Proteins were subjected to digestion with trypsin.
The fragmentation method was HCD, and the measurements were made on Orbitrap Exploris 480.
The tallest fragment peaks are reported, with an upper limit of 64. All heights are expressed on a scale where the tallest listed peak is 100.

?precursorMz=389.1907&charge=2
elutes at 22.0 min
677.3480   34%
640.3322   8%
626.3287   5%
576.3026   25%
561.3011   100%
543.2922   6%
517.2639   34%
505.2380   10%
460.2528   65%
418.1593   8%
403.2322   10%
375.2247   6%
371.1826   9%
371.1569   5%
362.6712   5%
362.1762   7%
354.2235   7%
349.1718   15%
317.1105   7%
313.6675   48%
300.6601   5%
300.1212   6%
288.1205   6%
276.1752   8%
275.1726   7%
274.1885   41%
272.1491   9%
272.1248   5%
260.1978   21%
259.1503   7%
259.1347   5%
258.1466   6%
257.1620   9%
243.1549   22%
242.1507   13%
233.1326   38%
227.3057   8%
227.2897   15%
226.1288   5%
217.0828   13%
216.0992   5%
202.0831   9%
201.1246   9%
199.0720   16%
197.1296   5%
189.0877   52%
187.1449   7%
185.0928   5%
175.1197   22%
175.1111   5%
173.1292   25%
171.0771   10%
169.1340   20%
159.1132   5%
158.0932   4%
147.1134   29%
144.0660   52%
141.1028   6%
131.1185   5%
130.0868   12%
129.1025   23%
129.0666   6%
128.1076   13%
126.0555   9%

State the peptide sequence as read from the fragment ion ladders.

Neutral precursor mass: 776.367 Da, from m/z 389.1907 at charge 2+.

Take water plus a proton (19.018) as the start and read the y series from the C-terminus:
y1 175.1197: +156.1019 = R
y2 274.1885: +99.0688 = V
y3 403.2322: +129.0437 = E
y4 460.2528: +57.0206 = G
y5 561.3011: +101.0483 = T
Intact peptide (MH+) less the final y ion: 216.07 = perhaps D + T, or E + S (order unknown)

Together the steps give (216.07 Da)TGEVR, with each open stretch written as its mass.

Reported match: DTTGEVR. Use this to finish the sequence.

DT accounts for the 216.07 gap (calc. 216.075).
The peptide's calculated mass is 776.366 Da.

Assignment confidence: 0.98
Marked peaks:
m/z 175.12: y1 +R
m/z 274.19: y2 +V
m/z 403.23: y3 +E
m/z 460.25: y4 +G
m/z 561.30: y5 +T
m/z 217.08: b2 +DT
m/z 158.09: y1-NH3
m/z 257.16: y2-NH3
m/z 543.29: y5-H2O
m/z 272.15: y5-H2O^2+
m/z 199.07: b2-H2O
m/z 300.12: b3-H2O
m/z 189.09: a2
m/z 288.12: TGE internal